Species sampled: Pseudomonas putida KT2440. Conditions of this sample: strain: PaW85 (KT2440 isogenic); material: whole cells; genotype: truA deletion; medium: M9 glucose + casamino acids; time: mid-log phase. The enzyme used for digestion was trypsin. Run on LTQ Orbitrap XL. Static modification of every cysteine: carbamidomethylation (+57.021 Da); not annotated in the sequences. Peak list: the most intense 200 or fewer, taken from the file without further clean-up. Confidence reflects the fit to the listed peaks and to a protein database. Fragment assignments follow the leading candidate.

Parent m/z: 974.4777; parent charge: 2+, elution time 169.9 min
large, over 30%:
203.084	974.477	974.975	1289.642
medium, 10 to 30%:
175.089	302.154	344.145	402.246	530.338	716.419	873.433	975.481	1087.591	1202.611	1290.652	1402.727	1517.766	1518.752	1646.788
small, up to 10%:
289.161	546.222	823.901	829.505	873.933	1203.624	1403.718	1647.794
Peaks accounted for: 289.161 [y2], 402.246 [y3], 530.338 [y4], 716.419 [y5], 829.505 [y6], 1087.591 [y8], 1202.611 [y9], 1289.642 [y10], 1402.727 [y11], 1517.766 [y12], 1646.788 [y13], 823.901 [y13 2+], 873.433 [y14 2+], 203.084 [b2], 302.154 [b3], 546.222 [b5], 175.089 [a2], 974.477 [parent 2+], 344.145 [int(VED)], 873.933 [y14 2+ isotope], 974.975 [parent 2+ isotope], 975.481 [parent 2+ 2nd isotope], 1203.624 [y9 isotope], 1290.652 [y10 isotope], 1403.718 [y11 isotope], 1647.794 [y13 isotope]
Candidate peptides:
#1 AMVEDLSDEEIWKLNR (confidence 99%)
Mods: none
Chemical formula: C84H134N22O29S
Share of listed intensity explained: 98%
Bonds covered: 12 of 15
Protein: Pyruvate dehydrogenase E1 component (aceE, Q88QZ5)
Residues whose order the peaks leave open: A1-M2, N15-R16